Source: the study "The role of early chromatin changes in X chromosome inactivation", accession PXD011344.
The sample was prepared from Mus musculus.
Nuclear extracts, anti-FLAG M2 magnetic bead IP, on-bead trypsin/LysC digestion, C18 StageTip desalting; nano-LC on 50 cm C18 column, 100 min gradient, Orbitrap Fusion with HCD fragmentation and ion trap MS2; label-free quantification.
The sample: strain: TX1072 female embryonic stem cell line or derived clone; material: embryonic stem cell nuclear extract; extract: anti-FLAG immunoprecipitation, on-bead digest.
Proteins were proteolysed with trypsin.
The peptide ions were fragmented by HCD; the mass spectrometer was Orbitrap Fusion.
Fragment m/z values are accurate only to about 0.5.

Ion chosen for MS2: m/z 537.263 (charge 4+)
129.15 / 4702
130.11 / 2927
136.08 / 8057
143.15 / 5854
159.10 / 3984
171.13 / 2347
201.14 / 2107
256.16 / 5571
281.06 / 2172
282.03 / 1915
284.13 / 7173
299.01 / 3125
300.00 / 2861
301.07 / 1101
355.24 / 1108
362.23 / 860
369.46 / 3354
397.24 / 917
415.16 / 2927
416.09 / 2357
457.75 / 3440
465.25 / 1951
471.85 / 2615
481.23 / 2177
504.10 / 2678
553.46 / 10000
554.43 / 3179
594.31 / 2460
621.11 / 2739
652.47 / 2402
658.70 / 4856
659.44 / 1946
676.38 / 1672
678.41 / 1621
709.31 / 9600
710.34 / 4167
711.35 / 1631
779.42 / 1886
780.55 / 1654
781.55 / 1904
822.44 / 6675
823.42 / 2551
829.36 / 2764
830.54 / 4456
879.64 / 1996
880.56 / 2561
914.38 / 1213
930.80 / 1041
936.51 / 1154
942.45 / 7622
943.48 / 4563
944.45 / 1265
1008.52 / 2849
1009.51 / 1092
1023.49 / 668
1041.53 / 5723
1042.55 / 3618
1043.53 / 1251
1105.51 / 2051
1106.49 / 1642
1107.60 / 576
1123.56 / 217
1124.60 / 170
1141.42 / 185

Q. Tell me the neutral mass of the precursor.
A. A neutral mass of 2145.023 Da follows from (m/z − 1.00728) × 4.

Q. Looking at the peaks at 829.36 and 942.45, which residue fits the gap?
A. Delta = 113.09; match: leucine or isoleucine (L/I) (residue mass 113.08).

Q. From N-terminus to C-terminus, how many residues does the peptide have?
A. Length: 18 residues.

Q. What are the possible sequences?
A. YQGHVEDLVPWIDECKSK
Confidence: 99%

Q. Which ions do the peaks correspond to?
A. y9++ (553.46); y6 (709.31); imm(Y) (136.08); b8 (942.45); y7 (822.44); b9 (1041.53); y1-H2O (129.15); b8 13C (943.48); y6 13C (710.34); imm(W) (159.10); b9 13C (1042.55); y9+++ (369.46); b7++ (415.16); y8 (1008.52); b7 (829.36); b8++ (471.85); y7 13C (823.42); y5 (594.31); y9 (1105.51); y4 (465.25); y11++ (659.44); y13++ (781.55); y9 13C (1106.49); y6++ (355.24); y8 13C (1009.51); y3 (362.23); b9-H2O (1023.49)

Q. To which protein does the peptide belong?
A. Microtubule-actin cross-linking factor 1, isoforms 1/2/3/4 (Macf1, Q9QXZ0), residues 4872 to 4889.

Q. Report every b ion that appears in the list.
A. b7, b8 and b9.

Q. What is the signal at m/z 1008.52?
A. Peak at m/z 1008.52, assigned y8: the last 8 residues (WIDECKSK), charge 1+.

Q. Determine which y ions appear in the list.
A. y3, y4, y5, y6, y7, y8, y9, y11 and y13.